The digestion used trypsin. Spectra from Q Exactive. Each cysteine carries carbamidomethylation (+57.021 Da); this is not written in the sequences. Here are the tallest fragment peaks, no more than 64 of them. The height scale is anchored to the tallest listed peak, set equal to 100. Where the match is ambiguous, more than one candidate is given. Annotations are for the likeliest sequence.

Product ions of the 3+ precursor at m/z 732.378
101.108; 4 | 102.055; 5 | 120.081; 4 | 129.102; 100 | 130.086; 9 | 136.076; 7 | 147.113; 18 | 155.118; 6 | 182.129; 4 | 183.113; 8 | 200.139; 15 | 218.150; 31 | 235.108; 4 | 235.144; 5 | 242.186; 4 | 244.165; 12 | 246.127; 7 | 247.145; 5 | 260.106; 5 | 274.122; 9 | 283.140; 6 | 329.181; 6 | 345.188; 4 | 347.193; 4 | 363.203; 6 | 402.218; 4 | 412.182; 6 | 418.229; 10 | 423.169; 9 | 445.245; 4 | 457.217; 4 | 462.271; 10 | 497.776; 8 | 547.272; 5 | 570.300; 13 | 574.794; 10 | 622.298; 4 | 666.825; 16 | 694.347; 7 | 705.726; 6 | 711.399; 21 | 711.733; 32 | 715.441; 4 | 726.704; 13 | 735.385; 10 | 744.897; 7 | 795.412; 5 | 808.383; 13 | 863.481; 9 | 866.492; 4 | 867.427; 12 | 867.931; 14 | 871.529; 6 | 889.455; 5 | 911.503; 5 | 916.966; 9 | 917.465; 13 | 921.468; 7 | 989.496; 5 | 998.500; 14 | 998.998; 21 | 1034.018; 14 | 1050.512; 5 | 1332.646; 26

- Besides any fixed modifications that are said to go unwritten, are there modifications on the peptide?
  No reportable modification.

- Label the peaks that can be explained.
  101.108 (a1+); 102.055 (imm E); 120.081 (imm F); 129.102 (y1-H2O+); 130.086 (y1-NH3+); 136.076 (imm Y); 147.113 (y1+); 182.129 (b2-H2O+); 183.113 (b2-NH3+); 200.139 (b2+); 218.150 (y2+); 235.108 (int. AY); 242.186 (int. LK); 246.127 (int. CL-CO); 260.106 (int. VC); 274.122 (int. CL); 283.140 (int. PGQ); 329.181 (y3-H2O+); 345.188 (b3-H2O+); 347.193 (y3+); 363.203 (b3+); 402.218 (int. CLK); 412.182 (int. PGQE); 418.229 (y4+); 423.169 (int. YVC); 445.245 (b4-NH3+); 462.271 (b4+); 547.272 (y5+); 622.298 (b5+); 666.825 (y12++); 694.347 (y6+); 726.704 (p-NH3+++); 735.385 (b6+); 808.383 (y7+); 863.481 (b7+); 867.427 (y15++); 867.931 (y15++ isotope); 889.455 (b15++); 916.966 (y16++); 917.465 (y16++ isotope); 921.468 (y8+); 989.496 (b17++); 998.500 (y17++); 998.998 (y17++ isotope); 1034.018 (y18++); 1050.512 (y9+); 1332.646 (y12+)

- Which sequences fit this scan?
  KAYVCLKPGQEINFEAEAK [99%]

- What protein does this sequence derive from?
  Large ribosomal subunit protein uL23 (rplW, Q2SU29, Burkholderia thailandensis), residues 86 to 104.

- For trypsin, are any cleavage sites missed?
  Missed sites: 1, after K1.